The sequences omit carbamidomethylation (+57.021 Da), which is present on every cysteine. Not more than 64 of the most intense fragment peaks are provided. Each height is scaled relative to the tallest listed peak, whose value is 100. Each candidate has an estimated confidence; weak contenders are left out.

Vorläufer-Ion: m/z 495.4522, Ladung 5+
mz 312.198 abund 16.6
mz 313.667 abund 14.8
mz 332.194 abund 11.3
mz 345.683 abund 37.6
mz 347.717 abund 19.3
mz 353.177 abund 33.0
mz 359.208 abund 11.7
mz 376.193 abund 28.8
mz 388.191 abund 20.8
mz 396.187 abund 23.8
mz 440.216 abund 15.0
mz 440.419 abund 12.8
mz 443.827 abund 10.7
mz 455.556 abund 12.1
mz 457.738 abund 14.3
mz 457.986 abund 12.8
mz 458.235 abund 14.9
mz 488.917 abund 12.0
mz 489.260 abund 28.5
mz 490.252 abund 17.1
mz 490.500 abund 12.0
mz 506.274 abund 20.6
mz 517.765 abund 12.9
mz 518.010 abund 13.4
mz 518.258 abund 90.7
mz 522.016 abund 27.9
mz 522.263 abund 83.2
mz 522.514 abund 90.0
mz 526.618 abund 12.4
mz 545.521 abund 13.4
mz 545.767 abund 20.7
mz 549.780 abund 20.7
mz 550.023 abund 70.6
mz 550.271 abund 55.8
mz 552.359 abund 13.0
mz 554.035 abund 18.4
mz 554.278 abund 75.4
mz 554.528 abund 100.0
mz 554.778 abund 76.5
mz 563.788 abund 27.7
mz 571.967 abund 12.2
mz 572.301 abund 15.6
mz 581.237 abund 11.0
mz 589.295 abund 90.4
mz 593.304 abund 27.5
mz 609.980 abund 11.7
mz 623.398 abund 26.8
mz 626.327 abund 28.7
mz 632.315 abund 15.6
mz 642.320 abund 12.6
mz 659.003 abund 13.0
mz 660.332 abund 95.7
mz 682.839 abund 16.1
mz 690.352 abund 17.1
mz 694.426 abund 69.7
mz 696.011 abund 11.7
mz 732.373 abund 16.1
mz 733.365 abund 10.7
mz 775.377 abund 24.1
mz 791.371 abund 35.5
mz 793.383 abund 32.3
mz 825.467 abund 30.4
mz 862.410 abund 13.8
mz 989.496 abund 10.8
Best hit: ELQQFNHLVTHHTYVHENVK
How sure: 0.99
Lower-ranked matches: none found
Explained intensity: 15%; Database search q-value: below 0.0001; From protein: Citrate synthase (gltA, Q1D6L0); Precursor neutral mass: 2472.225 Da; Stretches of unproven order: E1-Q4, H7-L8, T13-V15, H16-K20
Marked peaks: 313.667 = y5^2+, 376.193 = y9^3+, 554.778 = y9-H2O^2+, 563.788 = y9^2+, 571.967 = y14^3+, 572.301 = y14^3+ 13C, 609.980 = y15^3+, 626.327 = y5, 632.315 = y10^2+, 659.003 = y16^3+, 682.839 = y11^2+, 732.373 = y12^2+, 989.496 = y8
Likely interfering peptide: AKPAAIAAMAAGEQGK, 3+, precursor 495.60. Ions: 332.194 = y3, 518.258 = y5, 589.295 = y6, 660.332 = y7, 694.426 = b8, 791.371 = y8, 825.467 = b9, 862.410 = y9

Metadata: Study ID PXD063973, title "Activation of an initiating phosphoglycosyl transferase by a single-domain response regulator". Taxon: Myxococcus xanthus DK 1622. Conditions of this sample: strain: DK1622 background; material: cells. The digestion used trypsin. Instrument and fragmentation method: Orbitrap Exploris 480, HCD.